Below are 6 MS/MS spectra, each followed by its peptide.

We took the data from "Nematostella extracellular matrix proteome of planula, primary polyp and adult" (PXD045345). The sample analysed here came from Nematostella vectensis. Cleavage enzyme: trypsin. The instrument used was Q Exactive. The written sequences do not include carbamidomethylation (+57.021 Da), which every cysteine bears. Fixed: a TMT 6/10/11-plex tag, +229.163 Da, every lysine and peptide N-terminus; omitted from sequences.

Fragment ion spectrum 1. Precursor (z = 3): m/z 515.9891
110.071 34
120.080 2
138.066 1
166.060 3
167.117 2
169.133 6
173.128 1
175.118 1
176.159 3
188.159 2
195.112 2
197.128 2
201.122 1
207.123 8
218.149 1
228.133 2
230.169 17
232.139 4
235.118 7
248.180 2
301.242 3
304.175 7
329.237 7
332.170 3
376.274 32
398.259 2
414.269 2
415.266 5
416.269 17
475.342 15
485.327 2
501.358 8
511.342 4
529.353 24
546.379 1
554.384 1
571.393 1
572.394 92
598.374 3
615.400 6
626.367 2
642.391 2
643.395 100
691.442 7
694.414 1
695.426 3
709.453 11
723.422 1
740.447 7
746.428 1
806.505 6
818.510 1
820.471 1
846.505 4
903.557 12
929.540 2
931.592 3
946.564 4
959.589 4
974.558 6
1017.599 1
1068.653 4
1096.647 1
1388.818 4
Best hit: VSINPPHPVK
Probability: 99%
Runners-up: nothing close
Annotation:
  110.071 imm H
  167.117 int. PP-CO
  169.133 int. PV-CO
  173.128 int. SI-CO
  195.112 int. PP
  197.128 int. PV
  201.122 int. SI
  207.123 int. PH-CO
  228.133 int. IN
  230.169 whole tag
  235.118 int. PH
  301.242 a1
  329.237 b1
  332.170 int. PPH
  376.274 y1
  398.259 b2-H2O
  416.269 b2
  475.342 y2
  501.358 a3
  511.342 b3-H2O
  529.353 b3
  554.384 y3-H2O
  572.394 y3
  615.400 a4
  626.367 b4-NH3
  643.395 b4
  691.442 y4-H2O
  709.453 y4
  723.422 b5-NH3
  740.447 b5
  806.505 y5
  820.471 b6-NH3
  903.557 y6
  946.564 a7
  974.558 b7
  1017.599 y7

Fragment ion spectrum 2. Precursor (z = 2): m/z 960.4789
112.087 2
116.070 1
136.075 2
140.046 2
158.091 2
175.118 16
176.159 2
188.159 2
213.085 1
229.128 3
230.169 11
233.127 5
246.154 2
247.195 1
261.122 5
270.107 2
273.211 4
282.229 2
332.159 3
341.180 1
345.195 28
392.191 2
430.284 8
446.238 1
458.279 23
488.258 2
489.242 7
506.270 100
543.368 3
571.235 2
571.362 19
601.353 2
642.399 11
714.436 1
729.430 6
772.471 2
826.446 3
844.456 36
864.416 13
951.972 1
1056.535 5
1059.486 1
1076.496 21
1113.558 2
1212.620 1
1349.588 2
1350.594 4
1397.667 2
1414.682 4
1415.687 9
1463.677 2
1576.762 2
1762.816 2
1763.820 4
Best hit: DLLASDPDGVSDPYAR
Probability: 99%
Runners-up: nothing close
Annotation:
  112.087 imm R-NH3
  136.075 imm Y
  158.091 y1-NH3
  175.118 y1
  213.085 int. DP
  229.128 y2-NH3
  230.169 whole tag
  233.127 int. PY-CO
  246.154 y2
  261.122 int. PY
  270.107 int. PDG
  332.159 int. PYA
  345.195 b1
  392.191 y3-NH3
  430.284 a2
  458.279 b2
  488.258 y4-H2O
  489.242 y4-NH3
  506.270 y4
  543.368 a3
  571.235 int. PDGVSD
  571.362 b3
  642.399 b4
  729.430 b5
  826.446 b6-H2O
  844.456 b6
  864.416 y8
  1056.535 b8
  1076.496 y10
  1113.558 b9
  1212.620 b10
  1349.588 y13
  1414.682 b12

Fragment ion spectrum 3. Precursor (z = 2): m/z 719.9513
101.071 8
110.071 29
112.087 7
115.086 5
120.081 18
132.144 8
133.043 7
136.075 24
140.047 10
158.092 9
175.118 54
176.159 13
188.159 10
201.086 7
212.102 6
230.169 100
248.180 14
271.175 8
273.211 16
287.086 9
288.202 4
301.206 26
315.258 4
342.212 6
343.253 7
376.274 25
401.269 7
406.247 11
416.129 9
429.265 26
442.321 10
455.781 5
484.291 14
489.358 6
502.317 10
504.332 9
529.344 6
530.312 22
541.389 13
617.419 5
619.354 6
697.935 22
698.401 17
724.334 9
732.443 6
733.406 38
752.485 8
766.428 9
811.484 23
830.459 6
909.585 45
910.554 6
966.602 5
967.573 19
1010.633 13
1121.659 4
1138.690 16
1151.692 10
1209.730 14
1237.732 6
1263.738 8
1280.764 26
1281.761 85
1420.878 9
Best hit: AQTPALVGLALR
Probability: 99%
Runners-up: nothing close
Annotation:
  101.071 imm Q
  112.087 imm R-NH3
  158.092 y1-NH3
  175.118 y1
  230.169 whole tag
  271.175 y2-NH3
  273.211 a1
  288.202 y2
  301.206 b1
  342.212 y3-NH3
  401.269 a2
  429.265 b2
  502.317 a3
  529.344 y5
  530.312 b3
  698.401 b5
  811.484 b6
  909.585 y9
  910.554 b7
  967.573 b8
  1010.633 y10
  1121.659 y11-NH3
  1138.690 y11
  1151.692 b10

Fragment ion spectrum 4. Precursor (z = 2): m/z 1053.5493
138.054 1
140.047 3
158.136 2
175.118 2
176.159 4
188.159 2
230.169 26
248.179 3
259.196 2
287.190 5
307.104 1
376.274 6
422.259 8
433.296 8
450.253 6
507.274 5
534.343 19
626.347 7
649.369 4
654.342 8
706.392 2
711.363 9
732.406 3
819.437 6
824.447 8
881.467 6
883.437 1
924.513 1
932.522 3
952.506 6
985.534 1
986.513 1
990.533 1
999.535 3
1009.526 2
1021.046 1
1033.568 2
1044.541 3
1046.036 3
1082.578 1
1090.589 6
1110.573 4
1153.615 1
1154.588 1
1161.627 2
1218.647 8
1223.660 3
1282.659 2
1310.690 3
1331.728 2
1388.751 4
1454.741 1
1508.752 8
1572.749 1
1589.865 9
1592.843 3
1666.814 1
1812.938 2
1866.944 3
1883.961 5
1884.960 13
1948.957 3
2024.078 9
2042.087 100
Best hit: GYGFGLGAGTLSM[Oxidation]DTGK
Probability: 99%
Runners-up: nothing close
Annotation:
  230.169 whole tag
  259.196 a1
  287.190 b1
  376.274 y1
  422.259 a2
  433.296 y2
  450.253 b2
  507.274 b3
  534.343 y3
  626.347 a4
  649.369 y4
  654.342 b4
  711.363 b5
  732.406 y5-CH4SO
  819.437 y6-CH4SO
  824.447 b6
  881.467 b7
  883.437 y6
  924.513 a8
  932.522 y7-CH4SO
  952.506 b8
  1009.526 b9
  1033.568 y8-CH4SO
  1044.541 prec-H2O++
  1082.578 a10
  1090.589 y9-CH4SO
  1110.573 b10
  1154.588 y9
  1161.627 y10-CH4SO
  1218.647 y11-CH4SO
  1223.660 b11
  1310.690 b12
  1331.728 y12-CH4SO
  1388.751 y13-CH4SO
  1508.752 b14-CH4SO
  1572.749 b14
  1592.843 y15-CH4SO
  1666.814 b16-CH4SO

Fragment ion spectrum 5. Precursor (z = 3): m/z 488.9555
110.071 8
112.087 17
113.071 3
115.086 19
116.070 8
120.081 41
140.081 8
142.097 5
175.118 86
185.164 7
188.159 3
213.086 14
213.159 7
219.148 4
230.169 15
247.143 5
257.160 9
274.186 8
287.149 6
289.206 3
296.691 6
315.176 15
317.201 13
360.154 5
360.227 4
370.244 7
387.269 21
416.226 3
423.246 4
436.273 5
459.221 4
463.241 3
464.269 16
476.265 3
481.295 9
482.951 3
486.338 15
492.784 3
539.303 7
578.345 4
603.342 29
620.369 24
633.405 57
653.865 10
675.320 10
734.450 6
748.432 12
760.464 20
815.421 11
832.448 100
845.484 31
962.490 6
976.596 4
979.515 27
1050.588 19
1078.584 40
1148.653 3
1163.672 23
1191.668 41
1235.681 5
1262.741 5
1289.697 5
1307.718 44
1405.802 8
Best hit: SFRPDFVLVR
Probability: 99%
Runners-up: nothing close
Annotation:
  112.087 imm R-NH3
  120.081 imm F
  175.118 y1
  185.164 int. VL-CO
  213.086 int. PD
  213.159 int. VL
  219.148 int. FV-CO
  230.169 whole tag
  247.143 int. FV
  257.160 y2-NH3
  274.186 y2
  289.206 a1
  317.201 b1
  360.154 int. PDF
  360.227 int. FVL
  370.244 y3-NH3
  387.269 y3
  423.246 y7++
  436.273 a2
  459.221 int. PDFV
  464.269 b2
  482.951 prec-H2O+++
  486.338 y4
  492.784 y8-NH3++
  603.342 b3-NH3
  620.369 b3
  633.405 y5
  748.432 y6
  815.421 b5-NH3
  832.448 b5
  845.484 y7
  962.490 b6-NH3
  979.515 b6
  1050.588 a7
  1078.584 b7
  1148.653 y9
  1163.672 a8
  1191.668 b8

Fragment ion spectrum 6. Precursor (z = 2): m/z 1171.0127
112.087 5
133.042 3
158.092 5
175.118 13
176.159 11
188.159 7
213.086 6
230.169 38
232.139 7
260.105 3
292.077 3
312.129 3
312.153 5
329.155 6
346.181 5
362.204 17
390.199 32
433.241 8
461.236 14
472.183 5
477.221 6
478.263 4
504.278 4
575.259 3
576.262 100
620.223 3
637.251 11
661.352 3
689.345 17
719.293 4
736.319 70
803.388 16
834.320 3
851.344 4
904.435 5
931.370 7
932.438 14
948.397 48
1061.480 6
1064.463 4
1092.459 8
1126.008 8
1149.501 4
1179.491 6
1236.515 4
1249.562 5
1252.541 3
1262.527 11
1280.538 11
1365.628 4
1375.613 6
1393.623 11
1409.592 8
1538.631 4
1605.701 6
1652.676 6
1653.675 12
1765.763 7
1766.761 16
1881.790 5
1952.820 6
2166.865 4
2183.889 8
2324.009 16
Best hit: CADINECSTIPDVCMNGR
Probability: 99%
Runners-up: nothing close
Annotation:
  112.087 imm R-NH3
  133.042 imm C(cam)
  158.092 y1-NH3
  175.118 y1
  213.086 int. PD
  230.169 whole tag
  232.139 y2
  260.105 int. VC
  292.077 int. CM
  312.153 int. PDV
  329.155 y3-NH3
  346.181 y3
  362.204 a1
  390.199 b1
  433.241 a2
  461.236 b2
  472.183 int. PDVC
  477.221 y4
  576.262 b3
  620.223 y5-NH3
  637.251 y5
  661.352 a4
  689.345 b4
  719.293 y6-NH3
  736.319 y6
  803.388 b5
  834.320 y7-NH3
  851.344 y7
  904.435 a6
  931.370 y8-NH3
  932.438 b6
  948.397 y8
  1061.480 y9
  1064.463 a7
  1092.459 b7
  1179.491 b8
  1249.562 y11
  1252.541 a9
  1262.527 b9-H2O
  1280.538 b9
  1365.628 a10
  1375.613 b10-H2O
  1393.623 b10
  1409.592 y12
  1538.631 y13
  1605.701 b12
  1652.676 y14
  1765.763 y15